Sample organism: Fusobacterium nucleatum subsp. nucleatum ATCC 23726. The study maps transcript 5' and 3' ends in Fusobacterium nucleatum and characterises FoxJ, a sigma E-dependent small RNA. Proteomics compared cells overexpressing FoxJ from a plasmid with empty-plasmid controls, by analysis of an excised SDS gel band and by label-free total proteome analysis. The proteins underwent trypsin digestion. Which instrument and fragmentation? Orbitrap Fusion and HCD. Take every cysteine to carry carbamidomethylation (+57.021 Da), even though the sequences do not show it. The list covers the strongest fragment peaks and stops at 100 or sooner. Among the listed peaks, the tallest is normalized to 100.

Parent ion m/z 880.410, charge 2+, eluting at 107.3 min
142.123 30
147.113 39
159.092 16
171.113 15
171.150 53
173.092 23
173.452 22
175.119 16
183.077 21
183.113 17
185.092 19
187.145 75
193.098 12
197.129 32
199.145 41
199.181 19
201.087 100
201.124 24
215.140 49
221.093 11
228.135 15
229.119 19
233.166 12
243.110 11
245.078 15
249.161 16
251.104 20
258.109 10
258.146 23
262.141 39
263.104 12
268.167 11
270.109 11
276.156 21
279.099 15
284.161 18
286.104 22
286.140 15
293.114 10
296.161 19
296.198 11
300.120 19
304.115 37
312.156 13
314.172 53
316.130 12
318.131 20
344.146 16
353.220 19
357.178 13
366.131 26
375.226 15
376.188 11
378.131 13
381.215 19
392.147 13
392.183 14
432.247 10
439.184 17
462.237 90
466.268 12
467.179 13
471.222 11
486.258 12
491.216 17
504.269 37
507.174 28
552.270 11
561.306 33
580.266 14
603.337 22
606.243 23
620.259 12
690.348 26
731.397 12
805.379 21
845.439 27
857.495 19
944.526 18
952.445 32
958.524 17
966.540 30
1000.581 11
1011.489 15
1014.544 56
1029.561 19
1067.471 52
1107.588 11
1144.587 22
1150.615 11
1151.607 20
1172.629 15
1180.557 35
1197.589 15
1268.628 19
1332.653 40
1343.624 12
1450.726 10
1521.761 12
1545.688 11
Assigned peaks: 147.113 y1 +K | 276.156 y2 +E | 462.237 y3 +W | 561.306 y4 +V | 690.348 y5 +E | 805.379 y6 +D | 952.445 y7 +F | 1067.471 y8 +D | 1180.557 y9 +L | 1343.624 y10 +Y | 1545.688 y12 +SD | 215.140 b2 +IT | 580.266 b5 +SDY | 258.146 y2-H2O | 197.129 b2-H2O | 284.161 b3-H2O | 187.145 a2 | 552.270 a5 | 286.104 internal TSD-H2O | 304.115 internal TSD | 344.146 internal DEV | 366.131 internal SDY | 376.188 internal LDF | 378.131 internal DFD | 392.147 internal FDE | 392.183 internal DYL | 467.179 internal TSDY | 491.216 internal LDFD | 507.174 internal DFDE | 159.092 immonium W
Sequences that fit: {"ITSDYLDFDEVWEK": "99%"}
Monoisotopic mass: 1758.7988 Da
Matched intensity: 37%
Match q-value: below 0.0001
Protein match: Formate acetyltransferase (pflB, D5RDZ7)
Location: 454-467
Organism: Fusobacterium nucleatum
Order taken from the database: I1-T2, S3-D4
Further peaks fit a co-eluting peptide: EALLGMDALNQVEIDK/2 at m/z 879.95, with 201.087 b2 | 262.141 y2 | 314.172 b3 | 375.226 y3 | 504.269 y4 | 603.337 y5 | 731.397 y6 | 845.439 y7 | 958.524 y8 | 1029.561 y9 | 1144.587 y10 | 1332.653 y12